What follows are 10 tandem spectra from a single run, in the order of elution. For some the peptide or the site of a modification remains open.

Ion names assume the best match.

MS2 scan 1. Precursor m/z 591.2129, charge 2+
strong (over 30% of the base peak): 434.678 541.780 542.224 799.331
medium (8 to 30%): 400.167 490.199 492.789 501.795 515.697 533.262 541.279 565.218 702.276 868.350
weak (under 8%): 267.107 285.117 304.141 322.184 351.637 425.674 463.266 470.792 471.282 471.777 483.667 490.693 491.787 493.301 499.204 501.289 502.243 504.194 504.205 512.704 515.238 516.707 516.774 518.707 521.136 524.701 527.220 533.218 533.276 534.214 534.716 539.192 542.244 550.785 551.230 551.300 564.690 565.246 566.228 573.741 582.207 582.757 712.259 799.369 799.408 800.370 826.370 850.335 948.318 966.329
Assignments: [(322.18, "y2"), (565.22, "y3"), (702.28, "y4"), (351.64, "y4^2+"), (799.33, "y5"), (400.17, "y5^2+"), (966.33, "y6"), (483.67, "y6^2+"), (868.35, "y6-H3PO4"), (948.32, "y6-H2O"), (434.68, "y6-H3PO4^2+"), (285.12, "b3-H3PO4"), (542.22, "precursor-H3PO4^2+"), (582.21, "precursor-H2O^2+")]
Matches:
#1 SQS[Phospho]PHY[Phospho]FR (confidence 99%)
Theoretical neutral mass: 1180.4104 Da | Neutral mass: 1180.411 Da | Order not fixed by the main ion series: S1-Q2, F7-R8

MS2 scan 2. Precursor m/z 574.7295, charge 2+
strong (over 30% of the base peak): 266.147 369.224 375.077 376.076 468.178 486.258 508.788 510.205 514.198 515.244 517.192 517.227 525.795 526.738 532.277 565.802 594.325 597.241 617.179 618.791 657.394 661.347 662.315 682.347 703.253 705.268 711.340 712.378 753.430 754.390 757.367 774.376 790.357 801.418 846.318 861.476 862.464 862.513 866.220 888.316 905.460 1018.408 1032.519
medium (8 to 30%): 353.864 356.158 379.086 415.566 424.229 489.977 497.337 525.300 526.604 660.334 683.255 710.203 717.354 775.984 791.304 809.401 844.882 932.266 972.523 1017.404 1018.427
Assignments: [(532.28, "y4"), (660.33, "y5"), (717.35, "y6"), (774.38, "y7"), (1017.40, "y8"), (375.08, "b2"), (617.18, "b5"), (515.24, "y4-NH3")]
Matches:
#1 MY[Phospho]GGQIDER (confidence 90%)
Theoretical neutral mass: 1147.4369 Da | Neutral mass: 1147.444 Da | Order not fixed by the main ion series: I6-R9

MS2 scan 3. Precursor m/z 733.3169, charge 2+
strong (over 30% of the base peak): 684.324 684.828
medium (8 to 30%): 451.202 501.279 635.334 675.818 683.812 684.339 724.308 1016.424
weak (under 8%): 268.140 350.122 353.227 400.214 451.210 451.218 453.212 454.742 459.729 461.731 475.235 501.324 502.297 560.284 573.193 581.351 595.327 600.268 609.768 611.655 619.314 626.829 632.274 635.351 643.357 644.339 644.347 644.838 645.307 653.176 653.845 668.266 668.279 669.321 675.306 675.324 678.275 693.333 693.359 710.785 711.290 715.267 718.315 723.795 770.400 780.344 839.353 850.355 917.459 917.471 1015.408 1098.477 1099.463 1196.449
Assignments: [(501.28, "y4"), (668.28, "y5"), (1015.41, "y8"), (1196.45, "y9"), (451.21, "b3"), (917.46, "y8-H3PO4"), (1098.48, "y9-H3PO4"), (668.27, "y10-NH3^2+"), (353.23, "b3-H3PO4"), (780.34, "b6-H2O"), (684.32, "precursor-H3PO4^2+"), (724.31, "precursor-H2O^2+"), (684.83, "precursor-H3PO4^2+ M+1")]
Matches:
#1 IRT[Phospho]PSYS[Phospho]PTQR (confidence 45%)
#2 IRT[Phospho]PS[Phospho]YSPTQR (confidence 30%)
#3 IRT[Phospho]PSY[Phospho]SPTQR (confidence 5%)
The doubt is over which residue is modified.
Neutral mass: 1464.619 Da

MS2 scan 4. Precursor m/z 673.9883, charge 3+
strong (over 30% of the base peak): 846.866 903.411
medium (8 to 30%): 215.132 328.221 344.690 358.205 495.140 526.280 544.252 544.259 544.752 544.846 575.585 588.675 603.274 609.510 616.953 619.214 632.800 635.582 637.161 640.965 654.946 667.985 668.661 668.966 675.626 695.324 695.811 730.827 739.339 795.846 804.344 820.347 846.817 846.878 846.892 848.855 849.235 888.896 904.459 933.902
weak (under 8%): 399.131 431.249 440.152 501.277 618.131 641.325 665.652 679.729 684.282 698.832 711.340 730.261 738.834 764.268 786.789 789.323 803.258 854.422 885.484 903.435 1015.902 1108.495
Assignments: [(544.25, "y10^2+"), (695.32, "y13^2+"), (738.83, "y14^2+"), (846.87, "y16^2+"), (903.41, "y17^2+"), (328.22, "b3"), (854.42, "y17-H3PO4^2+"), (526.28, "b5-H2O"), (641.33, "precursor-H3PO4^3+"), (667.99, "precursor-H2O^3+"), (739.34, "y14^2+ M+1")]
Matches:
#1 TLLSESSSQSSKS[Phospho]PSLSSK (confidence 50%)
#2 TLLSESSSQSSKSPS[Phospho]LSSK (confidence 10%)
#3 TLLSESSSQSS[Phospho]KSPSLSSK (confidence 5%)
#4 TLLSESSSQS[Phospho]SKSPSLSSK (confidence 5%)
The doubt is over which residue is modified.
Neutral mass: 2018.943 Da

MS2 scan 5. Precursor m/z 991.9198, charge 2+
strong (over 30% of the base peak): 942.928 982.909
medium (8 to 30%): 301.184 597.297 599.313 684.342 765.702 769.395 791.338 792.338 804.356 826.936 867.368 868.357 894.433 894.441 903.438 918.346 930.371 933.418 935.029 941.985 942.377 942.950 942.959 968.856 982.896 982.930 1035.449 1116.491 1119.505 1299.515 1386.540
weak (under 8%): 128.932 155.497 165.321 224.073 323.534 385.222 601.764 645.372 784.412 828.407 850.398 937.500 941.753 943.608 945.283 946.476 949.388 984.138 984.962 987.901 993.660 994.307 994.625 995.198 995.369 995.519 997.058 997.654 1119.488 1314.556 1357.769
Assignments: [(867.37, "y7"), (1035.45, "y9"), (1299.52, "y11"), (1386.54, "y12"), (385.22, "b3"), (597.30, "b5"), (684.34, "b6"), (1116.49, "b10"), (769.40, "y7-H3PO4"), (850.40, "b8-H3PO4"), (930.37, "b8-H2O"), (942.93, "precursor-H3PO4^2+"), (982.91, "precursor-H2O^2+")]
Matches:
#1 ERVPDSPS[Phospho]PAPS[Phospho]LEEGR (confidence 90%)
Theoretical neutral mass: 1981.8184 Da | Neutral mass: 1981.825 Da | Order not fixed by the main ion series: E1-V3, P4-D5, P7-S8, P9-A10, P11-R17

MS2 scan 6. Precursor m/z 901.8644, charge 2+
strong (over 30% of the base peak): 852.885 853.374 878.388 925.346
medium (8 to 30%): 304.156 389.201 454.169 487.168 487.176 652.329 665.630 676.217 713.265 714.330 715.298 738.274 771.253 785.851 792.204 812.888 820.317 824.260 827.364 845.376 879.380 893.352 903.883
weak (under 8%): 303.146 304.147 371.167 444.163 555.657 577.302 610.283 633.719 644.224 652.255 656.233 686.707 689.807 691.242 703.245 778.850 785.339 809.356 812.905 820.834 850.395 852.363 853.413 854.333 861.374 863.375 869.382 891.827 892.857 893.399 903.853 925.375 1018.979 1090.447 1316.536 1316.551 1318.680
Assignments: [(878.39, "y6"), (1090.45, "y8"), (1316.55, "y10"), (820.32, "y12^2+"), (487.17, "b3"), (713.27, "b5"), (925.35, "b7"), (303.15, "b2-NH3"), (827.36, "b7-H3PO4"), (454.17, "b7-H2O^2+"), (852.89, "precursor-H3PO4^2+"), (892.86, "precursor-H2O^2+"), (893.35, "precursor-NH3^2+")]
Matches:
#1 YRS[Phospho]PEPDPY[Phospho]LSYR (confidence 45%)
#2 YRS[Phospho]PEPDPYLSY[Phospho]R (confidence 40%)
#3 YRS[Phospho]PEPDPYLS[Phospho]YR (confidence 5%)
The doubt is over which residue is modified.
Neutral mass: 1801.714 Da

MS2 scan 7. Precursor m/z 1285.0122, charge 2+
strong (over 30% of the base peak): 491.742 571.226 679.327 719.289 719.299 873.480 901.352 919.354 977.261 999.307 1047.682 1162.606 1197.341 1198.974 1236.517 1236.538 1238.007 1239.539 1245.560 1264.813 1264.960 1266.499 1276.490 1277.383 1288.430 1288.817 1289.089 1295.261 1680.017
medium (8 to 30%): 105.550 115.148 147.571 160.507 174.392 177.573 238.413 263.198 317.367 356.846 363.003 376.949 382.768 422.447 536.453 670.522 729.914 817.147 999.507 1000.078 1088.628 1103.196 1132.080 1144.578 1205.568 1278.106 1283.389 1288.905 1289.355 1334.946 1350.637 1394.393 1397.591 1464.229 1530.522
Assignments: [(719.29, "y5"), (919.35, "y7"), (1198.97, "y21^2+"), (571.23, "b5"), (999.31, "b9"), (901.35, "b9-H3PO4"), (1276.49, "precursor-NH3^2+")]
Matches:
#1 TATC[Carbamidomethyl]HS[Phospho]SSSPPIDAASAEPY[Phospho]GFR (confidence 30%)
#2 TATC[Carbamidomethyl]HSSSS[Phospho]PPIDAASAEPY[Phospho]GFR (confidence 10%)
#3 TATC[Carbamidomethyl]HSS[Phospho]SSPPIDAASAEPY[Phospho]GFR (confidence 10%)
#4 TATC[Carbamidomethyl]HSSS[Phospho]SPPIDAASAEPY[Phospho]GFR (confidence 10%)
The doubt is over which residue is modified.
Neutral mass: 2568.010 Da

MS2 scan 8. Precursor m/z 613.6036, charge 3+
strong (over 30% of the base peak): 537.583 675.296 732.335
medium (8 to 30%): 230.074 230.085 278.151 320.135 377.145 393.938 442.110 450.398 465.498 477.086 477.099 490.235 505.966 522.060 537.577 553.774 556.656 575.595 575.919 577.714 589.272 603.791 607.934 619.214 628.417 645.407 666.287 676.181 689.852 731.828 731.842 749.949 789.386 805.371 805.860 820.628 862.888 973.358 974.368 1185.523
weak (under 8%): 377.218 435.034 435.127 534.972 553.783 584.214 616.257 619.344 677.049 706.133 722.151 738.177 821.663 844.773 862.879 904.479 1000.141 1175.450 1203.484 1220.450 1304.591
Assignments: [(278.15, "y2"), (377.22, "y3"), (619.34, "y5"), (904.48, "y7"), (553.78, "y9^2+"), (675.30, "y10^2+"), (731.84, "y11^2+"), (805.37, "y12^2+"), (862.89, "y13^2+"), (575.60, "y13^3+"), (230.07, "b3"), (377.15, "b4"), (490.24, "b5"), (1220.45, "b10"), (666.29, "y10-H2O^2+"), (607.93, "precursor-NH3^3+"), (619.21, "internal DFLY[Phospho]")]
Matches:
#1 GGDFLY[Phospho]SDREIEVMK (confidence 99%)
Theoretical neutral mass: 1837.7958 Da | Neutral mass: 1837.789 Da | Order not fixed by the main ion series: S7-D8, R9-E10, I11-E12, M14-K15

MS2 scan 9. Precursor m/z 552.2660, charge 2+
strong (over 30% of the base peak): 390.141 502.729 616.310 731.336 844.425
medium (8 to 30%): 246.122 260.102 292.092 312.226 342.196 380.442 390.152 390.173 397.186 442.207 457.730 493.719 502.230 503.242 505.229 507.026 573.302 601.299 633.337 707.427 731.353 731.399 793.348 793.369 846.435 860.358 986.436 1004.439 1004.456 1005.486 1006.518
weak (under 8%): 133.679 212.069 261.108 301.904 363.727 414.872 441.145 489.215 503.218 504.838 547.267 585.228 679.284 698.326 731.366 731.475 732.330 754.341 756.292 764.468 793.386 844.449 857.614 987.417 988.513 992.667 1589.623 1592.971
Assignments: [(390.14, "y2"), (616.31, "y4"), (731.34, "y5"), (844.43, "y6"), (1004.46, "y7"), (502.73, "y7^2+"), (260.10, "b2"), (601.30, "b5"), (986.44, "y7-H2O"), (987.42, "y7-NH3"), (493.72, "y7-H2O^2+"), (573.30, "a5"), (502.23, "internal C[Carbamidomethyl]LDI"), (585.23, "internal DIIY[Phospho]")]
Matches:
#1 VC[Carbamidomethyl]LDIIY[Phospho]K (confidence 99%)
Theoretical neutral mass: 1102.5134 Da | Neutral mass: 1102.517 Da | Order not fixed by the main ion series: Y7-K8

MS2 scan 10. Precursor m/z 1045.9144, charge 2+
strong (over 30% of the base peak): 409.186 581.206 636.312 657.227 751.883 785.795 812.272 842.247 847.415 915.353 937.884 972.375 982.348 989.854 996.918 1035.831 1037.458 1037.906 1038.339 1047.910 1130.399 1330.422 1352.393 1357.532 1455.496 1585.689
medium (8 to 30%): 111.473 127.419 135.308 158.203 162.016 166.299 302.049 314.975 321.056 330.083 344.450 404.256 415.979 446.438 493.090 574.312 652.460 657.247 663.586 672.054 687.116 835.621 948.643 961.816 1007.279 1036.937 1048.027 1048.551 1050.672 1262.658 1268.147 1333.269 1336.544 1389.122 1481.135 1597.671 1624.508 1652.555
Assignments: [(581.21, "y3"), (1455.50, "y10"), (915.35, "y13^2+"), (972.38, "y14^2+"), (409.19, "b3"), (636.31, "b5"), (847.42, "b7"), (996.92, "precursor-H3PO4^2+")]
Matches:
#1 FNFLNPNDPY[Phospho]HAYY[Phospho]R (confidence 60%)
#2 FNFLNPNDPY[Phospho]HAY[Phospho]YR (confidence 25%)
The doubt is over which residue is modified.
Neutral mass: 2089.814 Da

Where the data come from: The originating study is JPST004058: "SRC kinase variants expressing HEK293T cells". Organism(s): Homo sapiens. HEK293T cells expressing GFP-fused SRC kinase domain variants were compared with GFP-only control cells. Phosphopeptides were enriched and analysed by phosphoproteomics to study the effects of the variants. The digest was prepared with trypsin.